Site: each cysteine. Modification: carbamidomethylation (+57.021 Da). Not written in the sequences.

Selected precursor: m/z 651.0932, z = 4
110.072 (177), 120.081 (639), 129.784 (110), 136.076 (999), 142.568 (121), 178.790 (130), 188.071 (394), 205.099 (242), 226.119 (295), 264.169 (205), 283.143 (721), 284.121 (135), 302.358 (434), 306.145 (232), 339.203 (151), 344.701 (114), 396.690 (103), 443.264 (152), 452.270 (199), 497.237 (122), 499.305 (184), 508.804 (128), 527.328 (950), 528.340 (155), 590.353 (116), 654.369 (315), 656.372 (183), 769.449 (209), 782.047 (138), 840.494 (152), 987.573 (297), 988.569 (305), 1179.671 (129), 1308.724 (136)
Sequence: FYPGENVGIGKDHSIFALEPGVVR, uncertain, 60% or other, uncertain, 40%
Peak labels: imm(Y) 136.08; y5 527.33; a2 283.14; imm(F) 120.08; y12-NH3++ 654.37; y9 iso1 988.57; y9 987.57; y7 769.45; y5++ 264.17; y6 656.37; imm(H) 110.07; y8 840.49; internal PGENV 497.24

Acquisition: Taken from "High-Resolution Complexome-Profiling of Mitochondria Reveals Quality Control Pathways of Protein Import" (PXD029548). Sample origin: Saccharomyces cerevisiae. Complexome profiling of yeast mitochondria: digitonin-solubilised mitochondrial protein assemblies were separated by blue native gel electrophoresis, the gel lane was cryo-sliced into 0.3 mm slices and each slice was analysed by quantitative LC-MS to build abundance-mass profiles for the mitochondrial proteome. The profiles were used to find assemblies and quality-control factors at the protein import gate. Mitochondria (1 mg) isolated by differential centrifugation, solubilised in 1% digitonin, separated by blue native gradient PAGE, cryo-sliced (300 µm); slices digested and analysed by LC-MS/MS on an Orbitrap Exploris 480. Conditions of this sample: material: isolated mitochondria; extract: digitonin-solubilised protein complexes, blue native gel slice; fraction: gel slice 113. Proteolysis was carried out with trypsin. The measurements were made on Orbitrap Exploris 480.